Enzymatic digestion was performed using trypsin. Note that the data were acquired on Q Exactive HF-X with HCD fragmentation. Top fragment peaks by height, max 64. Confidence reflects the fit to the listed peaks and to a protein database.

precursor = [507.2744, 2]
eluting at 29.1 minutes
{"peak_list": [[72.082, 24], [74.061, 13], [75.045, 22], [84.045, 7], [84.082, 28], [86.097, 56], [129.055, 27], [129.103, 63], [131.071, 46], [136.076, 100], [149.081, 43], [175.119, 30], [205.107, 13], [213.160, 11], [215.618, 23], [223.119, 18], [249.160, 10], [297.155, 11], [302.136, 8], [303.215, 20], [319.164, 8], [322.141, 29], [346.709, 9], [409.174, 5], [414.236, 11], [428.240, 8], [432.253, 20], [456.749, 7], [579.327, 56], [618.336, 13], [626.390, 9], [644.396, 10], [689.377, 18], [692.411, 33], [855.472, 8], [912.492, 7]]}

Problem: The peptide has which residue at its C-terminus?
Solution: Arginine [R].

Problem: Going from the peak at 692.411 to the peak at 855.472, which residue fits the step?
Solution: The peaks are 163.061 apart, matching tyrosine (Y) with residue mass 163.063.

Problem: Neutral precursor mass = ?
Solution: It comes to 1012.534 Da, via (m/z − 1.00728) × 2.

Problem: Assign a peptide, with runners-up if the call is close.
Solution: TGYIFEKR (prob. 99%)

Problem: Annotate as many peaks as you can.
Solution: 175.119 y1 | 303.215 y2 | 432.253 y3 | 579.327 y4 | 692.411 y5 | 346.709 y5 2+ | 855.472 y6 | 428.240 y6 2+ | 912.492 y7 | 456.749 y7 2+ | 322.141 b3 | 74.061 a1 | 84.045 E-H2O immonium | 84.082 K-NH3 immonium | 86.097 L/I immonium | 136.076 Y immonium

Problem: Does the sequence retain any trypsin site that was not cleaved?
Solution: Missed after K7; count 1.

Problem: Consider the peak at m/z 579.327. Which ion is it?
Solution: The m/z 579.327 peak is y4, meaning the last 4 residues (FEKR), charge 1+.